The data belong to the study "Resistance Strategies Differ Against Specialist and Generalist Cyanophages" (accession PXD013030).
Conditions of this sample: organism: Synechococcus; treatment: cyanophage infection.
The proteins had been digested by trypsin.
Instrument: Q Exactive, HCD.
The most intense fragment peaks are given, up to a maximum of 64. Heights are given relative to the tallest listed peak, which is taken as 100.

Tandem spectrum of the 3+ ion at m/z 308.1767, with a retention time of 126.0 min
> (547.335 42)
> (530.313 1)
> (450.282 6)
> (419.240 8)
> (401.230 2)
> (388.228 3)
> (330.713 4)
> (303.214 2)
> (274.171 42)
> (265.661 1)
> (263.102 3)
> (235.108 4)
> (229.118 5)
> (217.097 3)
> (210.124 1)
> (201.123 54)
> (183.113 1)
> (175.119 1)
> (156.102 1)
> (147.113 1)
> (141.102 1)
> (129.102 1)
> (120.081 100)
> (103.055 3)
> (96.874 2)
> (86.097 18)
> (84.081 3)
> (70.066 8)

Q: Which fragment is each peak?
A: 70.066 = Imm-P; 84.081 = Imm-K-NH3; 86.097 = Imm-L/I; 120.081 = Imm-F; 129.102 = y1-H2O; 147.113 = y1; 201.123 = int. DI-CO; 229.118 = int. DI; 235.108 = a2; 263.102 = b2; 265.661 = y4-NH3 2+; 274.171 = y4 2+; 303.214 = y2; 330.713 = y5 2+; 388.228 = y6 2+; 401.230 = int. PFR; 450.282 = y3; 530.313 = y4-NH3; 547.335 = y4

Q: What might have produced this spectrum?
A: FDIPFRK, 99%

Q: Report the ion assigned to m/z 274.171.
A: The peak at m/z 274.171 comes from y4 2+, that is, the last 4 residues (PFRK), charge 2+.

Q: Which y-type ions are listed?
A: y1, y2, y3, y4, y5 and y6.

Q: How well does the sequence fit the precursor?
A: Theoretical m/z = 308.1764, thus error = +1.1 ppm.